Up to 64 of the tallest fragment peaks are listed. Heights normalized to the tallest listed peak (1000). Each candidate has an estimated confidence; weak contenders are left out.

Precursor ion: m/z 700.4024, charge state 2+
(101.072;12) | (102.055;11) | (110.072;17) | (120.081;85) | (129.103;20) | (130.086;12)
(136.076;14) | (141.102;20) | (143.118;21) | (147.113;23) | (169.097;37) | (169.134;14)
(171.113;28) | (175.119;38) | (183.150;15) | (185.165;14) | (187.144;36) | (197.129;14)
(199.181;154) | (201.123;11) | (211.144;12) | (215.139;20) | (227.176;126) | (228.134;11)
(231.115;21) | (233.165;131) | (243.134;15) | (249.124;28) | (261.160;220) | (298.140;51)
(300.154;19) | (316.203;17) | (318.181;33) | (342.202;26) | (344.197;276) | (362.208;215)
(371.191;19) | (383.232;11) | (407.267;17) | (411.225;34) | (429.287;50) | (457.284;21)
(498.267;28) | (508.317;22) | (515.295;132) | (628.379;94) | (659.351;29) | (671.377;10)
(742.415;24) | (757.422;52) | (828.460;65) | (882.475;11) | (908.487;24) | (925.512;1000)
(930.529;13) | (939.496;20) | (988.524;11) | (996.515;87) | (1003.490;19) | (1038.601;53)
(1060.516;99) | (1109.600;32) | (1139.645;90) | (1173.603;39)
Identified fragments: y1 at 175.119 | y5 at 515.295 | y6 at 628.379 | y7 at 757.422 | y8 at 828.460 | y9 at 925.512 | y10 at 1038.601 | y11 at 1139.645 | b2 at 261.160 | b3 at 362.208 | y5-NH3 at 498.267 | y9-NH3 at 908.487 | b3-H2O at 344.197 | b4-H2O at 457.284 | a2 at 233.165 | int. PA-CO at 141.102 | int. PA at 169.097 | int. LP-CO at 183.150 | int. TL-CO at 187.144 | int. TL-H2O at 197.129 | int. LP at 211.144 | int. TL at 215.139 | int. FT-H2O at 231.115 | int. EL at 243.134 | int. FT at 249.124 | int. PAE at 298.140 | int. TLPA at 383.232 | int. LPAE at 411.225 | immonium E at 102.055 | immonium F at 120.081
Possible identities:
  LFTLPAELPAATR, probability 99%
Molecular formula: C65H106N16O18
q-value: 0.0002
Source protein: 2-dehydro-3-deoxygluconokinase (kdgK4, A0ABY3ZB61)
Measured neutral mass: 1398.790 Da
Stretches of unproven order: L1-F2, P9-T12

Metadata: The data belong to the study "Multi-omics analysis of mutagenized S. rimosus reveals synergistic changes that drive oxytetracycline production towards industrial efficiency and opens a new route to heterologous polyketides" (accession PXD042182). The analysed material came from Streptomyces rimosus subsp. rimosus. Conditions of this sample: material: cells. Digest: trypsin. Recorded on Q Exactive HF. These are deconvoluted peaks, so an ion of higher charge, the precursor included, can appear at its 1+ m/z.